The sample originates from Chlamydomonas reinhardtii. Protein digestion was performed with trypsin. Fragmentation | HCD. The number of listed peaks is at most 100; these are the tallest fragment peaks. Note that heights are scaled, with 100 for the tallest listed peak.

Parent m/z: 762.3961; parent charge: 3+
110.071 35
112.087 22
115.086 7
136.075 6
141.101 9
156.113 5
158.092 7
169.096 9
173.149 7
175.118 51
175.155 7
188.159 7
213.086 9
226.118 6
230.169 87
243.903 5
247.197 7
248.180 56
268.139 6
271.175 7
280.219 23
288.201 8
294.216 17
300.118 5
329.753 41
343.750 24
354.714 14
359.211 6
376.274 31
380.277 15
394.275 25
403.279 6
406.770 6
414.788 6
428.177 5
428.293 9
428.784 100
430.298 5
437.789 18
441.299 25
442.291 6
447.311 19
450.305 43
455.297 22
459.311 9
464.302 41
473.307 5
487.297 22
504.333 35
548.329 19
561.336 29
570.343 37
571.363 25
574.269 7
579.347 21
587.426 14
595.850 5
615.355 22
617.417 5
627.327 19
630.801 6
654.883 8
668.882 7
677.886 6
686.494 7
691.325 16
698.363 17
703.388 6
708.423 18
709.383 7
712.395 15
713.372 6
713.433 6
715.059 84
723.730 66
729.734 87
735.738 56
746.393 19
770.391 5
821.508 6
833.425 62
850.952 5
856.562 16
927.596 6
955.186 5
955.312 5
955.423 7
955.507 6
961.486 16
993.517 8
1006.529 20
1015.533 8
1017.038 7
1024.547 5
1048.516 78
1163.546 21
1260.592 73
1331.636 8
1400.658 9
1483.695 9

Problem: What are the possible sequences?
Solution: (tmt)-K(tmt)VTS(ph)APDSQSMQAQLR
Estimated confidence: 0.98

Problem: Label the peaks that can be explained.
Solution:
y1+ +R	175.118
y2+ +L	288.201
y4+ +AQ	487.297
y5+ +Q	615.355
y6+ +M	746.393
y7+ +S	833.425
y8+ +Q	961.486
y9+ +S	1048.516
y10+ +D	1163.546
y11+ +P	1260.592
y11++	630.801
y12+ +A	1331.636
b1+ +(tmt)-K(tmt)	587.426
b1++	294.216
b2+ +V	686.494
b2++	343.750
b3++ +T	394.275
b10++	770.391
y1-NH3+	158.092
y2-NH3+	271.175
y13-H3PO4+	1400.658
b4-H3PO4+	856.562
b4-H3PO4++	428.784
b5-H3PO4+	927.596
b5-H3PO4++	464.302
b7-H3PO4++	570.343
b9-H3PO4++	677.886
b12-H3PO4++	850.952
precursor-H3PO4+++	729.734
internal AP-CO	141.101
internal AP	169.096
internal PD	213.086
internal PDS	300.118
internal PDSQ	428.177
immonium R-NH3	112.087
cleaved tag	230.169

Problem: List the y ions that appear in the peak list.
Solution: y1, y2, y4, y5, y6, y7, y8, y9, y10, y11 and y12.

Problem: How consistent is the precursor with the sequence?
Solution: Expected m/z 762.3957; deviation +0.5 ppm.

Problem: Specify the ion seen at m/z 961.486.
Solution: The annotation at m/z 961.486 is y8+, which stands for the last 8 residues (QSMQAQLR), charge 1+.

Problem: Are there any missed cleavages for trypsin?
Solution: The number of missed sites is 1: after K1.